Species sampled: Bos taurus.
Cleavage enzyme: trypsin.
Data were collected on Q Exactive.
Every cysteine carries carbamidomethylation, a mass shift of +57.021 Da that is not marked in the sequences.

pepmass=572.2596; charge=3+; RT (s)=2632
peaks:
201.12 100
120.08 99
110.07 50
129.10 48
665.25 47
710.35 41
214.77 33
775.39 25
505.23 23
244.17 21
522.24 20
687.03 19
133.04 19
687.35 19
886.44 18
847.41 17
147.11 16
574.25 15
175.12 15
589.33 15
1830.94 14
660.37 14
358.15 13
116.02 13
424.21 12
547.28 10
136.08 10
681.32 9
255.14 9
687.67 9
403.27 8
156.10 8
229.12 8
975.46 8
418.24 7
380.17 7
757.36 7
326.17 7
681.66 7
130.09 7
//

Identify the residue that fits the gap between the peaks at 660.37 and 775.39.
Gap of 115.02 observed, consistent with residue mass 115.03 for aspartate (D).

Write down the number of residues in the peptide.
A total of 14 residues.

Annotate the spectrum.
- y1, 147.11
- y3, 403.27
- y5, 589.33
- y6, 660.37
- y7, 775.39
- b3, 358.15
- b4, 505.23
- b5, 665.25
- y1-H2O, 129.10
- y1-NH3, 130.09
- y8-NH3, 886.44
- imm. H, 110.07
- imm. F, 120.08
- imm. C(cam), 133.04
- imm. Y, 136.08

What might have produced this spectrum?
  HGYFCFQDAADQKK: 0.99
Probably co-isolated: DINDNRPVFLQQHYEGSVR, charge 4, m/z 572.54; its peaks: y1 175.12, b2 229.12, y4 418.24, y5 547.28, y6 710.35, y7 847.41, y8 975.46